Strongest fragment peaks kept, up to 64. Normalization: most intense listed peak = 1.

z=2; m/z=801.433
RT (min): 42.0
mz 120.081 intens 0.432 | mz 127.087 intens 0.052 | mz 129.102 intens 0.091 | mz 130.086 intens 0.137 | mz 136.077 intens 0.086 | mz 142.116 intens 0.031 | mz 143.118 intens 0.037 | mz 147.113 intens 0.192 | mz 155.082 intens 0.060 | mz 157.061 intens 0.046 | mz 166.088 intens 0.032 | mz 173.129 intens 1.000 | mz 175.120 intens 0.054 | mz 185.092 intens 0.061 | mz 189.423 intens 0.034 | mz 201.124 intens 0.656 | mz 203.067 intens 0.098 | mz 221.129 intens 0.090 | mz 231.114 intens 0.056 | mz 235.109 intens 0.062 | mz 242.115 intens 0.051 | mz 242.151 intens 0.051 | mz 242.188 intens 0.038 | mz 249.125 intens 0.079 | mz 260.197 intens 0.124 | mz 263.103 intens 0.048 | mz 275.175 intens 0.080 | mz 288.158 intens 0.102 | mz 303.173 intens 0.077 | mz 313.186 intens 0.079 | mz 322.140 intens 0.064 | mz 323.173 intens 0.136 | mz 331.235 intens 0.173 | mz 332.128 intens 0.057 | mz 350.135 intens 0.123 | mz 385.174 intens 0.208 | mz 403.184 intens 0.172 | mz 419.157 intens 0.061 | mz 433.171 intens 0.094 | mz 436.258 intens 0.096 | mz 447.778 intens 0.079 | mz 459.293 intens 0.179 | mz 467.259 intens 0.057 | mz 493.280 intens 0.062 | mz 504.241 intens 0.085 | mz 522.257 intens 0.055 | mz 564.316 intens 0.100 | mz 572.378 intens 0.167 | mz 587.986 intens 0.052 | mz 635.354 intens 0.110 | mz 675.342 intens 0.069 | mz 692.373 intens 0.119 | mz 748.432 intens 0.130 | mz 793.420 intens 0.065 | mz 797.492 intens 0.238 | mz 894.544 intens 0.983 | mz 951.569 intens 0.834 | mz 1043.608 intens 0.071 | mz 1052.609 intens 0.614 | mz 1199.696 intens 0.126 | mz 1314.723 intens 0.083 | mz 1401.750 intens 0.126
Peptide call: SLSDFTGPPQLQALK, 99%
Modified residues: none; Elemental formula: C72H116N18O23; Matched intensity: 85%; Observed mass: 1600.851 Da
Peak identities: 147.113 is y1; 260.197 is y2; 331.235 is y3; 459.293 is y4; 572.378 is y5; 797.492 is y7; 894.544 is y8; 447.778 is y8^2; 951.569 is y9; 1052.609 is y10; 1199.696 is y11; 1314.723 is y12; 1401.750 is y13; 201.124 is b2; 288.158 is b3; 403.184 is b4; 129.102 is y1-H2O; 130.086 is y1-NH3; 242.188 is y2-H2O; 692.373 is y13-H2O^2; 385.174 is b4-H2O; 173.129 is a2; 127.087 is int(GP-CO); 155.082 is int(GP); 203.067 is int(SD); 221.129 is int(FT-CO); 231.114 is int(FT-H2O); 235.109 is int(DF-CO); 242.151 is int(QL); 249.125 is int(FT); 263.103 is int(DF); 313.186 is int(LQA); 323.173 is int(PPQ); 332.128 is int(SDF-H2O); 350.135 is int(SDF); 436.258 is int(PPQL); 564.316 is int(PPQLQ); 635.354 is int(PPQLQA); 120.081 is Imm-F

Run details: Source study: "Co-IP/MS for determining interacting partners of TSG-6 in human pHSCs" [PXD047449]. The sample was sourced from Homo sapiens. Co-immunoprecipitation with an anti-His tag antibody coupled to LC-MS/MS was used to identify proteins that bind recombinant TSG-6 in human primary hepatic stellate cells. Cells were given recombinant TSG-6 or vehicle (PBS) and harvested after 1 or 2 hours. Sample conditions: material: primary hepatic stellate cells; treatment: vehicle (PBS); time: 1 h; extract: anti-His tag co-immunoprecipitation. Protease for the digest: trypsin. Instrument: Orbitrap Fusion; fragmentation: HCD.